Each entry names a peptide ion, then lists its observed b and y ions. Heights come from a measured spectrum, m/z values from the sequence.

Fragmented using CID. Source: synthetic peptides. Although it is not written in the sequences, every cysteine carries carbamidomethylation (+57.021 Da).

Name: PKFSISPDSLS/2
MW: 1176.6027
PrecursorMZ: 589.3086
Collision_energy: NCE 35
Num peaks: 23
219.1339 4 y2
226.1550 14 b2
306.1660 3 y3
373.2234 6 b3
379.2158 1 b7++
421.1929 2 y4
436.7292 16 b8++
460.2554 5 b4
480.2453 15 b9++
518.2457 70 y5
536.7873 67 b10++
540.7822 1 y10++
573.3395 100 b5
605.2777 69 y6
660.3715 69 b6
718.3618 4 y7
757.4243 4 b7
805.3938 5 y8
872.4512 27 b8
952.4622 15 y9
959.4833 28 b9
1072.5674 7 b10
1080.5571 3 y10

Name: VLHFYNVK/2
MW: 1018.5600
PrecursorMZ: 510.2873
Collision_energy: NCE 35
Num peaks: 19
147.1128 1 y1
213.1598 2 b2
246.1812 1 y2
249.1472 1 b4++
262.1474 1 y4++
350.2187 10 b3
360.2242 1 y3
387.7003 1 b6++
404.2110 100 y6++
437.2345 1 b7++
460.7531 12 y7++
497.2871 3 b4
523.2875 5 y4
660.3504 1 b5
670.3559 18 y5
774.3933 2 b6
807.4148 13 y6
873.4617 6 b7
920.4988 1 y7

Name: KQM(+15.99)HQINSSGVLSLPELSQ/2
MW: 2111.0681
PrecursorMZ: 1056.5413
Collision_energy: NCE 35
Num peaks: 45
347.1925 2 y3
404.1962 1 b3
476.2351 1 y4
535.7560 1 b9++
541.2551 4 b4
564.2667 1 b10++
573.2878 98 y5
613.8010 1 b11++
669.3137 5 b5
670.3430 4 b12++
686.3719 18 y6
713.8590 3 b13++
770.4011 12 b14++
773.4039 8 y7
782.3978 10 b6
818.9274 3 b15++
854.9468 1 y16++
883.4487 20 b16++
886.4880 13 y8
896.4407 9 b7
928.4645 2 y17++
939.9907 48 b17++
983.4727 47 b8
983.5068 47 b18++
985.5565 4 y9
992.4938 6 y18++
1042.5779 3 y10
1070.5048 4 b9
1127.5262 3 b10
1129.6100 2 y11
1216.6420 3 y12
1226.5946 24 b11
1330.6849 5 y13
1339.6787 33 b12
1426.7107 17 b13
1443.7689 2 y14
1539.7948 100 b14
1571.8275 1 y15
1636.8475 1 b15
1708.8865 1 y16
1765.8901 1 b16
1855.9219 1 y17
1878.9742 1 b17
1966.0062 1 b18
1983.9805 1 y18

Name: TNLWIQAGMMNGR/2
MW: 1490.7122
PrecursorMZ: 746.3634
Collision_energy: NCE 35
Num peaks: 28
216.0979 5 b2
232.1404 4 y2
329.1819 19 b3
333.1465 1 y6++
346.1833 12 y3
432.6944 1 y8++
477.2238 28 y4
489.2364 1 y9++
515.2612 30 b4
582.2761 5 y10++
608.2643 15 y5
628.3453 38 b5
638.8181 23 y11++
665.2858 72 y6
695.8395 2 y12++
736.3229 43 y7
756.4039 8 b6
827.4410 28 b7
864.3815 100 y8
884.4625 6 b8
977.4655 70 y9
1015.5030 13 b9
1146.5435 10 b10
1163.5448 35 y10
1260.5864 5 b11
1276.6289 7 y11
1317.6078 1 b12
1390.6719 1 y12

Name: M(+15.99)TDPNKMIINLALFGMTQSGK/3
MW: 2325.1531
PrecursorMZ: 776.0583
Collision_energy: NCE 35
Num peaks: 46
249.0903 1 b2
291.1663 12 y3
326.1602 2 y6++
352.1576 2 b6++
364.1173 2 b3
417.6779 3 b7++
419.2249 14 y4
428.2051 4 y8++
461.1701 3 b4
474.2199 3 b8++
520.2657 22 y10++
520.2725 22 y5
575.2130 3 b5
587.7834 13 b10++
644.3254 50 b11++
651.3130 27 y6
679.8440 100 b12++
690.3712 20 y13++
703.3079 15 b6
708.3345 73 y7
736.3860 70 b13++
809.9202 68 b14++
812.4335 9 y15++
834.3484 6 b7
838.4310 57 b15++
855.4029 53 y8
876.4810 7 y16++
903.9512 17 b16++
933.5024 10 y17++
947.4325 12 b8
954.4750 50 b17++
968.4870 30 y9
982.0288 10 y18++
1018.5043 56 b18++
1039.5240 21 y10
1039.5422 21 y19++
1062.0204 62 b19++
1090.0662 9 y20++
1090.5310 21 b20++
1152.6082 3 y11
1174.5594 5 b10
1266.6511 3 y12
1287.6436 2 b11
1358.6807 2 b12
1471.7648 1 b13
1492.8192 1 y14

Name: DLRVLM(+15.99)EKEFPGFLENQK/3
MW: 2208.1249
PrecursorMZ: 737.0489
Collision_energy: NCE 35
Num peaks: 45
229.1183 1 b2
275.1714 1 y2
299.1896 1 b5++
316.1741 1 y5++
385.2194 6 b3
389.2143 6 y3
418.2191 1 y7++
437.2286 1 b7++
466.7455 14 y8++
484.2878 4 b4
501.2761 3 b8++
518.2569 5 y4
565.7974 19 b9++
597.3719 17 b5
604.8010 1 y10++
631.3409 10 y5
639.3315 34 b10++
668.8484 5 y11++
687.8579 5 b11++
716.3687 100 b12++
744.4073 12 b6
778.4094 6 y6
789.9029 6 b13++
806.8875 3 y13++
835.4308 16 y7
846.4449 8 b14++
863.4294 2 y14++
873.4499 18 b7
910.9662 12 b15++
912.9637 3 y15++
932.4836 84 y8
967.9877 7 b16++
991.0142 1 y16++
1001.5448 8 b8
1032.0170 10 b17++
1047.5563 1 y17++
1079.5520 18 y9
1130.5874 5 b9
1208.5946 8 y10
1277.6559 5 b10
1336.6896 1 y11
1374.7086 1 b11
1431.7301 1 b12
1465.7322 1 y12
1578.7985 1 b13

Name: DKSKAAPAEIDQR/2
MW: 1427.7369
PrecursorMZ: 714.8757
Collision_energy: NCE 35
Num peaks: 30
244.1292 5 b2
301.1689 1 b6++
303.1775 55 y2
331.1612 5 b3
349.6952 1 b7++
366.1878 1 y6++
385.2138 1 b8++
418.2045 3 y3
449.7351 1 b9++
450.2327 1 y8++
459.2562 11 b4
530.2933 9 b5
531.2885 10 y4
549.7988 7 y10++
593.3148 22 y11++
601.3304 34 b6
657.3622 82 y12++
660.3311 8 y5
698.3832 8 b7
731.3682 2 y6
769.4203 2 b8
828.4210 100 y7
898.4629 9 b9
899.4581 52 y8
970.4952 54 y9
1011.5469 11 b10
1098.5902 9 y10
1126.5739 62 b11
1185.6222 11 y11
1254.6324 2 b12